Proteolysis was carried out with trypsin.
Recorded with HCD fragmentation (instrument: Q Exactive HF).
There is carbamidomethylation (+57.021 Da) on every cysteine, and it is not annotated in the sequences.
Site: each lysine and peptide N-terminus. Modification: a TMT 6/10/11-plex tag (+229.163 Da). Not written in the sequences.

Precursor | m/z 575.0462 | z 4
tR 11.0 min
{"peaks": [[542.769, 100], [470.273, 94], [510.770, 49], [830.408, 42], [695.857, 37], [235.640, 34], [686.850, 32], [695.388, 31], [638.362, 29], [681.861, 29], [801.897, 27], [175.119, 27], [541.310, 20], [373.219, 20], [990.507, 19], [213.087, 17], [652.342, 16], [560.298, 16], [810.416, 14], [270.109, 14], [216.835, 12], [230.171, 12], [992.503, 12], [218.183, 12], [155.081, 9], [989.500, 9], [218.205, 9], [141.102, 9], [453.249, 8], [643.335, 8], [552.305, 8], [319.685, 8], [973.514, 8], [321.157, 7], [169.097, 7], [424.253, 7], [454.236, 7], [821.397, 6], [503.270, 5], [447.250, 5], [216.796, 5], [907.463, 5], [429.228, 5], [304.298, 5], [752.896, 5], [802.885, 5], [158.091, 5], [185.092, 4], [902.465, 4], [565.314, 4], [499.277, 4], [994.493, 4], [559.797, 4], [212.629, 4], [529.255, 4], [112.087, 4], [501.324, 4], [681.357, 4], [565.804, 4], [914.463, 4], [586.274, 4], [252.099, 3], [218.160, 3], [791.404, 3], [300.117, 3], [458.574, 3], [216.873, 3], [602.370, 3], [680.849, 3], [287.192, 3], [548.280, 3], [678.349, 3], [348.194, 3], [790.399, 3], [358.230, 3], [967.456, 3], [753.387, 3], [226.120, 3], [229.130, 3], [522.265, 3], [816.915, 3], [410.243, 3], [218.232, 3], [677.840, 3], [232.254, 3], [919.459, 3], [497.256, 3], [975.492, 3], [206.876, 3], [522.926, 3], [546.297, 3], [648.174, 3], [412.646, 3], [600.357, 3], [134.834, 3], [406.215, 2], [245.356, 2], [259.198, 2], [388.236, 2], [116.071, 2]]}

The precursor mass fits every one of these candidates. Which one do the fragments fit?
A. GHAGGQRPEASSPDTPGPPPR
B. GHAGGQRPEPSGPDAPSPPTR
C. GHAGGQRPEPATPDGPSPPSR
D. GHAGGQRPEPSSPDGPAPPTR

GHAGGQRPEPSSPDGPAPPTR, labeled D. In terms of matched b and y ions, the counts are 7 for A, 16 for B, 8 for C and 25 for D.

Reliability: very high
Fragment assignments: 175.119 y1+; 373.219 y3+; 470.273 y4+; 235.640 y4++; 541.310 y5+; 638.362 y6+; 319.685 y6++; 695.388 y7+; 348.194 y7++; 810.416 y8+; 907.463 y9+; 454.236 y9++; 994.493 y10+; 287.192 b1+; 424.253 b2+; 212.629 b2++; 552.305 b4+; 447.250 b7++; 560.298 b9++; 406.215 b10+++; 652.342 b11++; 695.857 b12++; 801.897 b14++; 830.408 b15++; 914.463 b17++; 158.091 y1-NH3+; 453.249 y4-NH3+; 973.514 b8-NH3+; 643.335 b11-H2O++; 686.850 b12-H2O++; 821.397 b15-H2O++; 259.198 a1+; 141.102 PA-CO internal; 155.081 GP internal; 169.097 PA internal; 185.092 PS internal; 213.087 PD internal; 226.120 GPA internal; 270.109 PDG internal; 300.117 SPD internal; 112.087 imm R-NH3; 230.171 intact tag